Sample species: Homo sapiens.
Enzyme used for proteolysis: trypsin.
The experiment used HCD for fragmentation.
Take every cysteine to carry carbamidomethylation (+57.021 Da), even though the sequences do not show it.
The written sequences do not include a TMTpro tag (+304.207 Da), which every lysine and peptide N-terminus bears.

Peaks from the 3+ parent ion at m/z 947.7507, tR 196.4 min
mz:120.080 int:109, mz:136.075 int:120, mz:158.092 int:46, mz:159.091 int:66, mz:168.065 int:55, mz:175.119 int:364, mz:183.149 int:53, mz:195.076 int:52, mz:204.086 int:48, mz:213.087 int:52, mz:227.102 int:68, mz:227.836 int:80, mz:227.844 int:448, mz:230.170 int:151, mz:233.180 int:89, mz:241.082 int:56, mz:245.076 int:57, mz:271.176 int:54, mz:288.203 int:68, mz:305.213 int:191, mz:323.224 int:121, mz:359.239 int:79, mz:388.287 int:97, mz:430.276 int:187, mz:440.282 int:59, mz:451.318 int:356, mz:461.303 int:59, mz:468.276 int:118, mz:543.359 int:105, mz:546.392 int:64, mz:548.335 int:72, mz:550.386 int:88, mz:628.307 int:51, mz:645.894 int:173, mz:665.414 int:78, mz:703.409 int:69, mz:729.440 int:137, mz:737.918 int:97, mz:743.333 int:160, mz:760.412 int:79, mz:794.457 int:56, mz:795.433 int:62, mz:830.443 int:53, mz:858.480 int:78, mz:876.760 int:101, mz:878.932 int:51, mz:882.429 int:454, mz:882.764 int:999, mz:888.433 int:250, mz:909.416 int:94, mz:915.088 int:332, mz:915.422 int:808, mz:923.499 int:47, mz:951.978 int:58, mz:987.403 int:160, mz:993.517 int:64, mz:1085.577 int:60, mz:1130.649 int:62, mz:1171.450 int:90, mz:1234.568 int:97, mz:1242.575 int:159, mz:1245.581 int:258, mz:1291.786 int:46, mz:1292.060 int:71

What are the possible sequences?
1. YCDEDS(+79.97)DS(+79.97)DKEWIAALR (0.99)

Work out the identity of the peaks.
| m/z | ion |
|---|---|
| 136.075 | immonium Y |
| 158.092 | y1-17 |
| 159.091 | immonium W |
| 175.119 | y1 |
| 271.176 | y2-17 |
| 288.203 | y2 |
| 305.213 | tag ion |
| 359.239 | y3 |
| 430.276 | y4 |
| 440.282 | a1 |
| 468.276 | b1 |
| 543.359 | y5 |
| 628.307 | b2 |
| 645.894 | y8(2+) |
| 703.409 | y9(2+) |
| 729.440 | y6 |
| 737.918 | y10-98(2+) |
| 743.333 | b3 |
| 795.433 | y11-98(2+) |
| 858.480 | y7 |
| 878.932 | y12-98(2+) |
| 915.088 | precursor-98(3+) |
| 915.422 | precursor-98(3+) 13C |
| 987.403 | b5 |
| 1171.450 | b7-98 |

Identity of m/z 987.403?
For m/z 987.403, the assignment is b5: the first 5 residues (YCDED), charge 1+.

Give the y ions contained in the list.
y1, y2, y3, y4, y5, y6, y7, y8 and y9.